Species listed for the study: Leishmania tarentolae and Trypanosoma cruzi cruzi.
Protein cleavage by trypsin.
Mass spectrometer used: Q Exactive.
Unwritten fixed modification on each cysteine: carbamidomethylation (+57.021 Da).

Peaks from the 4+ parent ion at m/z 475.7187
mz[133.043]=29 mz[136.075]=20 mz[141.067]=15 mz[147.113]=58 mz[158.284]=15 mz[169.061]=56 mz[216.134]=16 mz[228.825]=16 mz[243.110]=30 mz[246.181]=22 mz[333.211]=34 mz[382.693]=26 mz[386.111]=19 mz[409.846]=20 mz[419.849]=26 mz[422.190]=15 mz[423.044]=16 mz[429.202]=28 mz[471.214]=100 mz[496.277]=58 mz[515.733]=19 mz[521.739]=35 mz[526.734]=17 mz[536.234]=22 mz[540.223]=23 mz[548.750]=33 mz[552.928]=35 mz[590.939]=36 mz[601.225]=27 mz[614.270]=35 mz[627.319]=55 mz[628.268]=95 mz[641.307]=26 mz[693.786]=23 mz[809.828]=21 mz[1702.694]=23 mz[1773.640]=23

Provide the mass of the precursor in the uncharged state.
The expression (m/z − 1.00728) × 4 evaluates to 1898.846 Da.

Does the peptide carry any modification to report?
No reportable modification.

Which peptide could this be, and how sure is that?
EGGCSKGKGGSMHMYSVK
Match confidence: very high, 99%

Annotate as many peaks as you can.
133.043 imm C(cam), 136.075 imm Y, 147.113 y1+, 169.061 b2-H2O+, 216.134 int(SK), 246.181 y2+, 333.211 y3+, 382.693 y6++, 386.111 b4-H2O+, 422.190 b9-H2O++, 429.202 y16++++, 471.214 precursor-H2O++++, 496.277 y4+, 548.750 y10++, 552.928 y15+++, 590.939 y17+++, 627.319 y5+, 628.268 b13-H2O++, 641.307 y12++, 693.786 b14-H2O++